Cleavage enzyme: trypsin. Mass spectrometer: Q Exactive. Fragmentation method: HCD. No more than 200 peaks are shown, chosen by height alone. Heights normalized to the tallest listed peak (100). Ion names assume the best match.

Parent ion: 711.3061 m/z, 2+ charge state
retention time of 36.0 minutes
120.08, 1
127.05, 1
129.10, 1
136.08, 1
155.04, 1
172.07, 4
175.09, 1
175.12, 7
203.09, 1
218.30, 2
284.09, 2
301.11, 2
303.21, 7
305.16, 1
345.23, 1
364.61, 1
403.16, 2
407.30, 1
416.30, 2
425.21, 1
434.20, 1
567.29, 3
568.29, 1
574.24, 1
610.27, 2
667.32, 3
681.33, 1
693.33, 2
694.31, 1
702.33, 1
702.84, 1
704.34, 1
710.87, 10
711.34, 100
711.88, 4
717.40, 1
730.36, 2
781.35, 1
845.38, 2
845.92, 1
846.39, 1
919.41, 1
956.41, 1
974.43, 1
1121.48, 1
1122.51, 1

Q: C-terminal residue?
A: Arginine [R].

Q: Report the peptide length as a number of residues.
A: A total of 11 residues.

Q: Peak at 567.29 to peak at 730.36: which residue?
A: Observed 163.07, residue mass 163.06, matched to tyrosine (Y).

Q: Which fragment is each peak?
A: 175.12 is y1 +R, 303.21 is y2 +K, 416.30 is y3 +L, 567.29 is y4 +C(+47.98), 730.36 is y5 +Y, 845.38 is y6 +D, 974.43 is y7 +E, 172.07 is b2 +GN, 301.11 is b3 +E, 956.41 is y7-H2O, 155.04 is b2-NH3, 284.09 is b3-NH3, 120.08 is imm F, 136.08 is imm Y, 568.29 is y4 iso1, 846.39 is y6 iso1

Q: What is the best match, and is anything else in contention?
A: GNEFEDYC(+47.98)LKR
How sure: strong
Lower-ranked matches: none in contention

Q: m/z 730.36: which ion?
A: The peak at m/z 730.36 comes from y5, that is, the last 5 residues (YCLKR), charge 1+.

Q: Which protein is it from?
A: Probable ATP-dependent RNA helicase DDX6 (DDX6, P26196), residues 95 to 105.

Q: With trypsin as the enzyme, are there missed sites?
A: The sequence shows 1: after K10.